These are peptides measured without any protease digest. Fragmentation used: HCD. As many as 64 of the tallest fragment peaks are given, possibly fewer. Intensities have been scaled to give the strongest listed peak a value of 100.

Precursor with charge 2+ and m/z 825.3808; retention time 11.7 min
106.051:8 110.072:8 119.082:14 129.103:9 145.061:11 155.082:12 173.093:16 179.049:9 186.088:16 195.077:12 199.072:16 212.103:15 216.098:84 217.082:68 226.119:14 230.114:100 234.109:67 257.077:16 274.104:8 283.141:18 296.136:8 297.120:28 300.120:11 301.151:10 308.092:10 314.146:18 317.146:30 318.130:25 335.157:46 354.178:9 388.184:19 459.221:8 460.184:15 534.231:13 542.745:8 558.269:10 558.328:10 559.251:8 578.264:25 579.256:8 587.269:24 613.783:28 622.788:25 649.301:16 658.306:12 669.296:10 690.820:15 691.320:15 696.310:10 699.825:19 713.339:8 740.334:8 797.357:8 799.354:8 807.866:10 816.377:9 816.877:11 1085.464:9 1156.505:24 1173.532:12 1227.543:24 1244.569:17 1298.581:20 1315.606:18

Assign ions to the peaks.
y1 = 106.051, imm H = 110.072, int GS = 145.061, int AT-H2O = 155.082, int AT = 173.093, b2 = 186.088, int TQ-H2O = 212.103, y2-H2O = 216.098, y2-NH3 = 217.082, int TQ = 230.114, y2 = 234.109, int ATQ-H2O = 283.141, b3-H2O = 296.136, b3-NH3 = 297.120, int ATQ = 301.151, b3 = 314.146, y3-H2O = 317.146, y3-NH3 = 318.130, y3 = 335.157, y4-H2O = 388.184, y5-H2O = 459.221, b4-NH3 = 460.184, b11-H2O++ = 542.745, b5-H2O = 558.269, b5-NH3 = 559.251, b12-H2O++ = 578.264, b12++ = 587.269, b13-H2O++ = 613.783, b13++ = 622.788, b14-H2O++ = 649.301, b14++ = 658.306, b6-NH3 = 696.310, b15-H2O++ = 699.825, b6 = 713.339, b7-NH3 = 797.357, parent-H2O++ = 816.377, parent-H2O++ iso1 = 816.877, b11-NH3 = 1085.464, b12-NH3 = 1156.505, b12 = 1173.532, b13-NH3 = 1227.543, b13 = 1244.569, b14-NH3 = 1298.581, b14 = 1315.606

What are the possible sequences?
QGQYVHTGSSGAAATQS
Confidence in the match: very high